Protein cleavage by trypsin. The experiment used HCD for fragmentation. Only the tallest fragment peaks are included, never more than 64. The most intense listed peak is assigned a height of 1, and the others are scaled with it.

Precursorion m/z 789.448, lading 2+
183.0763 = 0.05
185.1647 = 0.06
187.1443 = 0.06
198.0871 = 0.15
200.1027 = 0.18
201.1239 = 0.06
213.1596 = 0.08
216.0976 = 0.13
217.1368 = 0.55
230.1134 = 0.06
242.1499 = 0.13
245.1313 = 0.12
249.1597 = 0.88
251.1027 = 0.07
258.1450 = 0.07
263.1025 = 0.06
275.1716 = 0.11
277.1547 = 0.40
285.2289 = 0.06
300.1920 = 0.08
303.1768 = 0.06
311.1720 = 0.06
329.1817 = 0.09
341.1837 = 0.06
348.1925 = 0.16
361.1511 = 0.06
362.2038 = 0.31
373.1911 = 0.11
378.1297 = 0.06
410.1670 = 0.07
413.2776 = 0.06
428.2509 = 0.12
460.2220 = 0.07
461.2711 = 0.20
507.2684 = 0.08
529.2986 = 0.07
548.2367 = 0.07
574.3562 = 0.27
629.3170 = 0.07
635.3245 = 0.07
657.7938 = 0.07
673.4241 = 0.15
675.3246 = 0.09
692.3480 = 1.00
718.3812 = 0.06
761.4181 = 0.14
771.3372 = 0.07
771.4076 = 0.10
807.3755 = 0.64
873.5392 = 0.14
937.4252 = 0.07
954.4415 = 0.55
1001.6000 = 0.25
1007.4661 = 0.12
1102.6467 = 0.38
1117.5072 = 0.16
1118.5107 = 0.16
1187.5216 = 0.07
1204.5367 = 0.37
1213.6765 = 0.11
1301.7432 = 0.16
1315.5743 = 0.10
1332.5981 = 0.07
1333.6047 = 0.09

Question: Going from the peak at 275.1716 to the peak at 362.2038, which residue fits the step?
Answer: For a gap of 87.0322, the match is serine (S), with residue mass 87.0320.

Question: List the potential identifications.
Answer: YIAQTGASLVIVSQK
Match probability: 99%

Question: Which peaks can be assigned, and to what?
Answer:
* 198.0871 = int(GAS-H2O)
* 216.0976 = int(GAS)
* 230.1134 = int(TGA)
* 249.1597 = a_2
* 258.1450 = y_2-NH3
* 275.1716 = y_2
* 277.1547 = b_2
* 300.1920 = int(SLV)
* 329.1817 = int(GASL)
* 348.1925 = b_3
* 362.2038 = y_3
* 413.2776 = int(SLVI)
* 428.2509 = int(IVSQ)
* 461.2711 = y_4
* 574.3562 = y_5
* 673.4241 = y_6
* 873.5392 = y_8
* 1001.6000 = y_10
* 1102.6467 = y_11
* 1213.6765 = y_12-NH3
* 1301.7432 = y_13
Looks chimeric with: MLQSYFNGQGFQR, charge 2, m/z 788.37; its peaks: b_2 245.1313, y_2 303.1768, b_3 373.1911, b_4 460.2220, y_4 507.2684, y_5 635.3245, y_6 692.3480